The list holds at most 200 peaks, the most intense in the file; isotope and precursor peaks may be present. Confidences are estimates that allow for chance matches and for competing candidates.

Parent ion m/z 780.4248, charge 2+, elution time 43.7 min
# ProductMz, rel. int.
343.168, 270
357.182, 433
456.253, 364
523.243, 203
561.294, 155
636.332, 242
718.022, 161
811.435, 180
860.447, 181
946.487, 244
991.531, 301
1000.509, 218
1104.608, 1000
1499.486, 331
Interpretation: IDQVINQLLNDFK
P(correct): 99%
Alternative assignments: none
Modified residues: none; Monoisotopic mass: 1558.8355 Da; Error: -0.3 ppm; Bonds covered: 6 of 12; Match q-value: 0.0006; Observed mass: 1558.835 Da
Fragment matches: 357.182 (b3) | 456.253 (b4) | 523.243 (y4) | 636.332 (y5) | 811.435 (b7) | 860.447 (y7-NH3) | 991.531 (y8) | 1104.608 (y9)

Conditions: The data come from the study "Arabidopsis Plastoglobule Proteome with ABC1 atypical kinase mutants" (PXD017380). Source species: Arabidopsis thaliana. Conditions of this sample: strain: Col-0; time: 2.5 weeks growth; medium: soil, 16 hour photoperiod. The digesting enzyme was trypsin. The mass spectrometer was Q Exactive.